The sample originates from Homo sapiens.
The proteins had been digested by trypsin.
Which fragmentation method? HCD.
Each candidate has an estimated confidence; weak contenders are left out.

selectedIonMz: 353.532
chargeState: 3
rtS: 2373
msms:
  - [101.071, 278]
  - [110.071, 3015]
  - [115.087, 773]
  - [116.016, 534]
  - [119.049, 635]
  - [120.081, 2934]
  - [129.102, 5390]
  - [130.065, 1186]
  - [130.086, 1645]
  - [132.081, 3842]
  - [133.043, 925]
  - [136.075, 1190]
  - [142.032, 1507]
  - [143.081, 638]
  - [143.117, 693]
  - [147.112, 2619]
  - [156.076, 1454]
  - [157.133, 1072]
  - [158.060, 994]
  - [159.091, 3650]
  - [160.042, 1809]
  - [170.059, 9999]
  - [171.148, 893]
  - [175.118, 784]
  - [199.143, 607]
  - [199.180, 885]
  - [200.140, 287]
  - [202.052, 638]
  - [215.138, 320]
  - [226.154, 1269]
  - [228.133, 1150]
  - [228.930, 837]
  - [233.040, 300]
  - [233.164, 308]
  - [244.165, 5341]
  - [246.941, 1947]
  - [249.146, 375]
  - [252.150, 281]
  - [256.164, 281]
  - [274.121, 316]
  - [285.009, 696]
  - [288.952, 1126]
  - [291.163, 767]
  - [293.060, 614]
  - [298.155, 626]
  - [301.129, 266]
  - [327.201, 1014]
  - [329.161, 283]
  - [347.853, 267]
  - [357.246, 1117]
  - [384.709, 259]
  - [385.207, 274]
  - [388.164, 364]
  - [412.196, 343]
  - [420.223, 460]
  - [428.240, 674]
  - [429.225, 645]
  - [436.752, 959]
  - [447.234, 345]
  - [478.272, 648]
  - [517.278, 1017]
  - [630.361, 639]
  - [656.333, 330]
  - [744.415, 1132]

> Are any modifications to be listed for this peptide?
Yes. To be listed: carbamidomethylation on C5.

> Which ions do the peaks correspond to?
{"y(1)-H2O": 129.102, "y(1)-NH3": 130.086, "immonium C(cam)": 133.043, "y(1)": 147.112, "immonium W": 159.091, "y(2)-H2O": 226.154, "y(2)": 244.165, "b(2)-NH3": 298.155, "precursor-NH3³⁺": 347.853, "y(3)": 357.246, "NLC(+57.02) internal": 388.164, "b(3)-NH3": 412.196, "y(7)-NH3²⁺": 428.240, "b(3)": 429.225, "y(7)²⁺": 436.752, "y(4)": 517.278, "y(5)": 630.361, "y(6)": 744.415}

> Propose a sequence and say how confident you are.
  WKNLC(+57.02)LPK (firm)